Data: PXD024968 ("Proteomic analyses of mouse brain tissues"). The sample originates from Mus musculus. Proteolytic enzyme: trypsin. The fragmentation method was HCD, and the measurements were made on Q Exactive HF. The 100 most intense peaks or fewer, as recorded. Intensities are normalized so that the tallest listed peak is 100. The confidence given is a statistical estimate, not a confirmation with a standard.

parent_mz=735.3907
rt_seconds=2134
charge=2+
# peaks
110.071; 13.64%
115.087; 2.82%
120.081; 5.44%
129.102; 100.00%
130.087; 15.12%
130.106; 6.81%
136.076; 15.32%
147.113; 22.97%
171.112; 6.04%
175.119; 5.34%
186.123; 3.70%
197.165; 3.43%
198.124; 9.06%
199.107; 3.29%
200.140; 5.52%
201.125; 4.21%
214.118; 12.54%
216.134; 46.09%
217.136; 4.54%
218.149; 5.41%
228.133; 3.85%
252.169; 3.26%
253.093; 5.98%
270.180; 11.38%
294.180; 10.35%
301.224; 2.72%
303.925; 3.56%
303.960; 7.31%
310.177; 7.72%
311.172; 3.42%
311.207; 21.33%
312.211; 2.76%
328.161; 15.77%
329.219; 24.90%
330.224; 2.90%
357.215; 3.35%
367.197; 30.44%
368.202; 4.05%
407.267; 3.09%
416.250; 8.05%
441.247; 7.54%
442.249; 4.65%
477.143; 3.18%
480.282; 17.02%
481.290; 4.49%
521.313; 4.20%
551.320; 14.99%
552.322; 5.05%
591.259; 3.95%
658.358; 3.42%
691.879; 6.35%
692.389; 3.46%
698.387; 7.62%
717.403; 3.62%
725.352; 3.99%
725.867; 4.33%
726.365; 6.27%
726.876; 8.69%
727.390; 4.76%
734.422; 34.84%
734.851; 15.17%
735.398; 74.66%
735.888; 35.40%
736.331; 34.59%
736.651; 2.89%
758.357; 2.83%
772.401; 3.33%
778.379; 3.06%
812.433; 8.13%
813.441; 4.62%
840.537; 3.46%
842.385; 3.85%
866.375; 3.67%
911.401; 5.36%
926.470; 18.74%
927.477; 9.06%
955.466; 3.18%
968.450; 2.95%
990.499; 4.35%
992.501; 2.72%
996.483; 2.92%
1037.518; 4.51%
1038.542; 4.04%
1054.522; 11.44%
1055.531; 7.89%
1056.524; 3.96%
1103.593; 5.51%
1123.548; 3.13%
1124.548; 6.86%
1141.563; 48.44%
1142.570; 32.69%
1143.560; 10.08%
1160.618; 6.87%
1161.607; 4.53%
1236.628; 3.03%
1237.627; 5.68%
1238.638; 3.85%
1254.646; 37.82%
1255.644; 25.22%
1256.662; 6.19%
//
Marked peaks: 129.102 [y(1)-18] | 1141.563 [y(10)] | 216.134 [b(2)] | 1254.646 [y(11)] | 1142.570 [y(10) 13C] | 367.197 [y(3)] | 1255.644 [y(11) 13C] | 329.219 [b(3)] | 147.113 [y(1)] | 311.207 [b(3)-18] | 926.470 [y(8)] | 480.282 [y(4)] | 136.076 [imm. Y] | 130.087 [y(1)-17] | 551.320 [y(5)] | 1054.522 [y(9)] | 927.477 [y(8) 13C] | 198.124 [b(2)-18] | 726.876 [parent-17(2+)] | 812.433 [y(7)] | 416.250 [b(4)] | 1055.531 [y(9) 13C] | 310.177 [y(2)] | 698.387 [y(6)] | 1160.618 [b(11)] | 1124.548 [y(10)-17] | 130.106 [y(1)-18 13C] | 691.879 [y(12)(2+)] | 171.112 [int. LG] | 1237.627 [y(11)-17] | 1103.593 [b(10)] | 120.081 [imm. F] | 552.322 [y(5) 13C] | 813.441 [y(7) 13C] | 217.136 [b(2) 13C] | 1037.518 [y(9)-17] | 481.290 [y(4) 13C] | 990.499 [b(9)] | 201.125 [int. LS] | 368.202 [y(3) 13C] | 1238.638 [y(11)-17 13C] | 658.358 [b(6)] | 772.401 [b(7)] | 199.107 [b(2)-17] | 1123.548 [y(10)-18] | 1236.628 [y(11)-18] | 330.224 [b(3) 13C] | 312.211 [b(3)-18 13C] | 301.224 [a(3)]
Peptide call: SKLSQNNFALGYK
ID confidence: confident
Formula: C66H104N18O20
Monoisotopic mass: 1468.7674 Da
Error: -0.4 ppm
Explained intensity: 60%
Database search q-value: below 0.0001
Protein: Non-selective voltage-gated ion channel VDAC3 (Vdac3, Q60931)
Location: 162-174
Species: Mus musculus